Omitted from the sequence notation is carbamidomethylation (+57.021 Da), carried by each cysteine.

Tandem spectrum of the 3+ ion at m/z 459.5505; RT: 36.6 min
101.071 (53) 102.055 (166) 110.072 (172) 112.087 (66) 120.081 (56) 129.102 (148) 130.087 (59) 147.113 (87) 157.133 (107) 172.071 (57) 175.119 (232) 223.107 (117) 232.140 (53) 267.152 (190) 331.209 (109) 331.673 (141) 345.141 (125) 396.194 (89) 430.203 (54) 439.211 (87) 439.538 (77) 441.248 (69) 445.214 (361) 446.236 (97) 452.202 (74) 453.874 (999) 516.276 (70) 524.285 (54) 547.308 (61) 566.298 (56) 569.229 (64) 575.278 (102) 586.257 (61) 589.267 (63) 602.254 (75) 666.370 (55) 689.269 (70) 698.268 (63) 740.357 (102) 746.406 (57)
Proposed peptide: (carb)-RQEEEEAMRR [0.99]
Modifications: carbamylation on the N-terminus
Precursor mass error: +2.5 ppm
Share of listed intensity explained: 49%
Backbone bonds with an ion: 5 of 9
Protein match: YTH domain-containing family protein 3 (YTHDF3, Q7Z739)
Position in protein: 569-578
Organism: Homo sapiens
Observed mass: 1375.630 Da
Order taken from the database: Q2-E4, A7-R9
Assignments:
101.071 (53) [immonium Q] 102.055 (166) [immonium E] 110.072 (172) [?] 112.087 (66) [immonium R-NH3] 120.081 (56) [?] 129.102 (148) [?] 130.087 (59) [?] 147.113 (87) [?] 157.133 (107) [?] 172.071 (57) [?] 175.119 (232) [y1] 223.107 (117) [?] 232.140 (53) [?] 267.152 (190) [y4²⁺] 331.209 (109) [?] 331.673 (141) [y5²⁺] 345.141 (125) [?] 396.194 (89) [y6²⁺] 430.203 (54) [?] 439.211 (87) [?] 439.538 (77) [?] 441.248 (69) [?] 445.214 (361) [?] 446.236 (97) [?] 452.202 (74) [y7-NH3²⁺] 453.874 (999) [parent-NH3³⁺] 516.276 (70) [y4-NH3] 524.285 (54) [?] 547.308 (61) [?] 566.298 (56) [?] 569.229 (64) [b4-NH3] 575.278 (102) [?] 586.257 (61) [b4] 589.267 (63) [y9²⁺] 602.254 (75) [?] 666.370 (55) [?] 689.269 (70) [?] 698.268 (63) [b5-NH3] 740.357 (102) [?] 746.406 (57) [?]

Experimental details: The sample was taken from Homo sapiens. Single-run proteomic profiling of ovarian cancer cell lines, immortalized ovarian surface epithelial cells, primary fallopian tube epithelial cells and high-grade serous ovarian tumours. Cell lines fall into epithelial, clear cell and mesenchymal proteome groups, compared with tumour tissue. Conditions of this sample: material: cell line; strain: KURAMOCHI. Protease for the digest: trypsin. Ion dissociation was performed by HCD.